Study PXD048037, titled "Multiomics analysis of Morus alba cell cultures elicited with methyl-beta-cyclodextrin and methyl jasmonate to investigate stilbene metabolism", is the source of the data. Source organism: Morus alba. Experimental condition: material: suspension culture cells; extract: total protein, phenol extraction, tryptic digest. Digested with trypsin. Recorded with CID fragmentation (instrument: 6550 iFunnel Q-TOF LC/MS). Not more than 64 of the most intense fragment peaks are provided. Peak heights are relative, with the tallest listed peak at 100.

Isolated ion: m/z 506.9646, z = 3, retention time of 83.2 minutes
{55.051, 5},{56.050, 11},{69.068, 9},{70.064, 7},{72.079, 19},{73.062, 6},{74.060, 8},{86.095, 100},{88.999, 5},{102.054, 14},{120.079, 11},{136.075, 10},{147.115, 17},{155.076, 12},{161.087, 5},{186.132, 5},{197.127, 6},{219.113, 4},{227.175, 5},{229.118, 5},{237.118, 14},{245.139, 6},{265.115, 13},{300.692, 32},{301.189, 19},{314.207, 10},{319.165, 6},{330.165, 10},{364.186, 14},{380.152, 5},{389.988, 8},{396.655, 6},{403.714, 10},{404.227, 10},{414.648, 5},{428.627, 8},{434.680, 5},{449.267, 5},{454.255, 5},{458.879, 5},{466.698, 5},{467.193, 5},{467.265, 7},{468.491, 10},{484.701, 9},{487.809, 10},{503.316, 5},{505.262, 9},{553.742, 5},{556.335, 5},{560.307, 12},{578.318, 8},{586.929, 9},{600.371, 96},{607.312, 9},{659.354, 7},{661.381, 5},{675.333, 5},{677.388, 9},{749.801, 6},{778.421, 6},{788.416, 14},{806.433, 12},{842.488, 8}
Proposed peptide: unassigned
Measured neutral mass: 1517.872 Da